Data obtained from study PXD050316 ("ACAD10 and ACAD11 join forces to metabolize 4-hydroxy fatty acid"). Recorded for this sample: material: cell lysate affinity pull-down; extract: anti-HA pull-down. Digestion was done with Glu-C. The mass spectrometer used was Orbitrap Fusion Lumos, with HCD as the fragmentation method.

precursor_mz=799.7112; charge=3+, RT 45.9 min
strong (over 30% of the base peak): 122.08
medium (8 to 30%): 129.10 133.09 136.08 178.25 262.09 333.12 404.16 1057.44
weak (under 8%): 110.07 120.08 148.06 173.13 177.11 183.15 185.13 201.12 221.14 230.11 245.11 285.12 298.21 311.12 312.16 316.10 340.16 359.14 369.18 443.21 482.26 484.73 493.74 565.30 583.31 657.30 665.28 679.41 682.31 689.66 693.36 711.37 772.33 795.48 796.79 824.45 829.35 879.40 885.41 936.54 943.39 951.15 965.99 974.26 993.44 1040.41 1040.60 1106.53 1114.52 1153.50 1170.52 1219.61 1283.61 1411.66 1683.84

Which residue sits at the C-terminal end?
Glutamate, written E.

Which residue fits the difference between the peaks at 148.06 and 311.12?
The step is 163.06; tyrosine (Y) has residue mass 163.06 and matches it.

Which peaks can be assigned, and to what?
136.08 [immonium Y]; 148.06 [y1]; 262.09 [b2]; 311.12 [y2]; 316.10 [b3-NH3]; 333.12 [b3]; 340.16 [b4-CH4SO]; 369.18 [internal-PGVD]; 404.16 [b4]; 482.26 [internal-PGVDL]; 583.31 [internal-PGVDLT]; 657.30 [b7]; 665.28 [y5-NH3]; 682.31 [y5]; 772.33 [b8]; 829.35 [y6]; 879.40 [y7-CH4SO]; 885.41 [b9]; 943.39 [y7]; 993.44 [y8-CH4SO]; 1040.41 [y8-NH3]; 1057.44 [y8]; 1106.53 [y9-CH4SO]; 1114.52 [b11]; 1153.50 [y9-NH3]; 1170.52 [y9]; 1219.61 [y10-CH4SO]; 1283.61 [y10]; 1411.66 [y11]

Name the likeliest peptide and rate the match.
M[Oxidation]NAAPGVDLTQLLNNM[Oxidation]RSQYE, probability 99%

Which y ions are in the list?
y1, y2, y5, y6, y7, y8, y9, y10 and y11.

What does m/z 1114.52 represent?
The peak at m/z 1114.52 is assigned to b11, which represents the first 11 residues (MNAAPGVDLTQ), charge 1+.

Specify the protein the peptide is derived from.
Keratin, type I cytoskeletal 10 (KRT10, P13645), residues 306 to 326.

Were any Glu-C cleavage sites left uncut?
Missed cleavages: none.